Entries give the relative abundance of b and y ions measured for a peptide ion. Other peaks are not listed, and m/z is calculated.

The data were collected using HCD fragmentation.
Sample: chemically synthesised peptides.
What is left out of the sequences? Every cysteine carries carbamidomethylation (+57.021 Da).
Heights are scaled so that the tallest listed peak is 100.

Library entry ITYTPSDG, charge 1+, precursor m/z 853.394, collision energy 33
191.066 3 (y2+)
215.139 16 (b2+)
278.098 14 (y3+)
375.151 100 (y4+)
378.202 2 (b3+)
476.199 16 (y5+)
479.250 7 (b4+)

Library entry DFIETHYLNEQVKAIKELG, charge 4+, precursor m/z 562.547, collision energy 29
189.123 9 (y2+)
263.103 17 (b2+)
376.187 1 (b3+)
379.742 2 (y7++)
446.261 1 (y4+)
493.306 2 (y9++)
547.970 8 (y14+++)
559.345 1 (y5+)
581.653 18 (y15+++)
614.848 4 (y11++)
624.667 31 (y16+++)
630.382 3 (y6+)
662.362 100 (y17+++)
671.390 7 (y12++)
711.384 3 (y18+++)
752.922 7 (y13++)
758.477 2 (y7+)
821.452 3 (y14++)
871.975 3 (y15++)
936.497 3 (y16++)

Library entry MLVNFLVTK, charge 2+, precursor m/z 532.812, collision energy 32
147.113 6 (y1+)
245.132 63 (b2+)
248.160 18 (y2+)
344.200 5 (b3+)
347.229 18 (y3+)
410.750 2 (y7++)
458.243 2 (b4+)
460.313 9 (y4+)
605.312 1 (b5+)
607.381 15 (y5+)
721.424 54 (y6+)
820.493 100 (y7+)
933.577 26 (y8+)

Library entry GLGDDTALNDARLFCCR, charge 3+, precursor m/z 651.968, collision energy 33
171.113 16 (b2+)
175.119 6 (y1+)
228.134 4 (b3+)
343.161 2 (b4+)
491.739 44 (y7++)
495.180 3 (y3+)
549.253 3 (y8++)
606.274 10 (y9++)
642.249 3 (y4+)
662.816 17 (y10++)
698.335 27 (y11++)
748.858 38 (y12++)
755.333 5 (y5+)
806.372 37 (y13++)
863.885 16 (y14++)
892.396 100 (y15++)

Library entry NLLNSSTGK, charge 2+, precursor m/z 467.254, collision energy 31
147.113 10 (y1+)
204.134 12 (y2+)
228.134 31 (b2+)
305.182 15 (y3+)
341.218 12 (b3+)
392.214 14 (y4+)
479.246 27 (y5+)
593.289 59 (y6+)
706.373 100 (y7+)
819.457 5 (y8+)

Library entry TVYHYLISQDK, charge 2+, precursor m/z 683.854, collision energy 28
147.113 11 (y1+)
201.123 31 (b2+)
262.140 18 (y2+)
364.187 6 (b3+)
390.198 5 (y3+)
477.230 35 (y4+)
501.246 26 (b4+)
502.264 55 (y8++)
583.796 100 (y9++)
590.314 22 (y5+)
633.330 7 (y10++)
664.309 18 (b5+)
703.398 33 (y6+)
777.393 19 (b6+)
866.462 62 (y7+)
890.477 18 (b7+)
977.509 7 (b8+)
1003.521 33 (y8+)
1105.568 3 (b9+)
1166.584 32 (y9+)
1220.595 9 (b10+)

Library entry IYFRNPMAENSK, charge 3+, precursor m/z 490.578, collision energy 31
147.113 10 (y1+)
234.145 15 (y2+)
277.155 7 (b2+)
347.687 2 (b5++)
348.188 15 (y3+)
388.684 6 (y7++)
396.214 2 (b6++)
477.230 8 (y4+)
523.756 5 (y9++)
548.267 35 (y5+)
580.324 2 (b4+)
597.290 100 (y10++)
662.311 1 (b11++)
678.822 88 (y11++)
694.367 24 (b5+)
776.361 6 (y7+)
890.404 3 (y8+)